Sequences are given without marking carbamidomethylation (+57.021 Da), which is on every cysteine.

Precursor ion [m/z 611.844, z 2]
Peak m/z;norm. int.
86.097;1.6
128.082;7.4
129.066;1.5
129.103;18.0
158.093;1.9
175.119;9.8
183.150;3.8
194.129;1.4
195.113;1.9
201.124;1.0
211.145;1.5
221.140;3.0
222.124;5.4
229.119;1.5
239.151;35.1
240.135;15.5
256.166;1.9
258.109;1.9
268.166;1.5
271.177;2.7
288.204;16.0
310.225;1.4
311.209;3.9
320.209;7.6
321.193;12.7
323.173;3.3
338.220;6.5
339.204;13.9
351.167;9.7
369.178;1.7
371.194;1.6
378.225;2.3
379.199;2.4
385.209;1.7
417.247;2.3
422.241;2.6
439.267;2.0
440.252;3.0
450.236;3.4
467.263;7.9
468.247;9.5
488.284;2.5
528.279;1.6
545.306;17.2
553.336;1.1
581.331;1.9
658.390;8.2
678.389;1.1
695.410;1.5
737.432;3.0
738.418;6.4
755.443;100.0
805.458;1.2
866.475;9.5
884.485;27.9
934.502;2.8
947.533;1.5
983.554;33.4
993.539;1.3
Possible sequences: unassigned

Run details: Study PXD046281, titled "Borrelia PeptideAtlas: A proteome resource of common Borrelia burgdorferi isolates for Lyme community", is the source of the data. The material is from Borreliella burgdorferi. Experimental condition: run type: fraction series; strain: B31-5A4; extract: total proteome, high pH reversed-phase fractionation; fraction: fraction 12.